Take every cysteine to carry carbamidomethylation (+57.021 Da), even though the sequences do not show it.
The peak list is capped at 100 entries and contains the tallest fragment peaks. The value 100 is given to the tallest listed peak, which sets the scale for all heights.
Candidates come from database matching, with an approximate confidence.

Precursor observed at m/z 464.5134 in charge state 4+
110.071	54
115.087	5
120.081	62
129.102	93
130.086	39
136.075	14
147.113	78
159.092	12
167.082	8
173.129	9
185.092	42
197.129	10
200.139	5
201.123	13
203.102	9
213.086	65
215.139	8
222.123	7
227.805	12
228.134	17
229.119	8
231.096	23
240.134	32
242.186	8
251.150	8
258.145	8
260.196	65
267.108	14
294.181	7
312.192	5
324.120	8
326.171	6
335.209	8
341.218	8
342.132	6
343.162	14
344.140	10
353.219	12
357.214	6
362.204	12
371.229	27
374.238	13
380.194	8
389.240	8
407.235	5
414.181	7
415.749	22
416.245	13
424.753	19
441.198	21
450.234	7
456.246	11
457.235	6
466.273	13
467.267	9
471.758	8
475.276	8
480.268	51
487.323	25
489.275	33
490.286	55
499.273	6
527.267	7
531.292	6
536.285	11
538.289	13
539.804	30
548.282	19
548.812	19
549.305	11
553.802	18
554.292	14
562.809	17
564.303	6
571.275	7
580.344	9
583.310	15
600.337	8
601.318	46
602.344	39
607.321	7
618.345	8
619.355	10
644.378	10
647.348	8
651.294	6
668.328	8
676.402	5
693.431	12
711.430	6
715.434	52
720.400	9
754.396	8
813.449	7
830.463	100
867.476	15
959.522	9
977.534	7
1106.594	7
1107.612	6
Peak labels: 147.113: y1 +K, 260.196: y2 +I, 389.240: y3 +E, 490.286: y4 +T, 618.345: y5 +Q, 258.145: b2 +EK, 371.229: b3 +L, 424.753: b7^2+, 977.534: b8 +E, 489.275: b8^2+, 562.809: b9^2+ +F, 619.355: b10^2+ +L, 129.102: y1-H2O, 130.086: y1-NH3, 242.186: y2-H2O, 600.337: y5-H2O, 601.318: y5-NH3, 357.214: y6-H2O^2+, 240.134: b2-H2O, 353.219: b3-H2O, 467.267: b4-H2O, 580.344: b5-H2O, 693.431: b6-H2O, 415.749: b7-H2O^2+, 416.245: b7-NH3^2+, 959.522: b8-H2O, 480.268: b8-H2O^2+, 1106.594: b9-H2O, 553.802: b9-H2O^2+, 554.292: b9-NH3^2+, 200.139: int(LN-CO), 203.102: int(TE-CO), 213.086: int(TE-H2O), 228.134: int(LN), 231.096: int(TE), 251.150: int(LH), 267.108: int(HE), 341.218: int(LNL), 380.194: int(LHE), 110.071: imm(H), 120.081: imm(F)
Hits: {"EKLNLLHEFLQTEIK": "99%"}
Modified residues: none
Elemental formula: C85H139N21O25
Error: -0.3 ppm
Intensity explained: 57%
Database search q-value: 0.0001
Taxon: Mus musculus
Neutral mass: 1854.024 Da
Residues the ladder does not order: E1-K2, N4-H7

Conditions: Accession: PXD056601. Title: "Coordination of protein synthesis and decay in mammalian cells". The material is from Mus musculus. enzyme=trypsin. Note that the data were acquired on Orbitrap Exploris 480 with HCD fragmentation.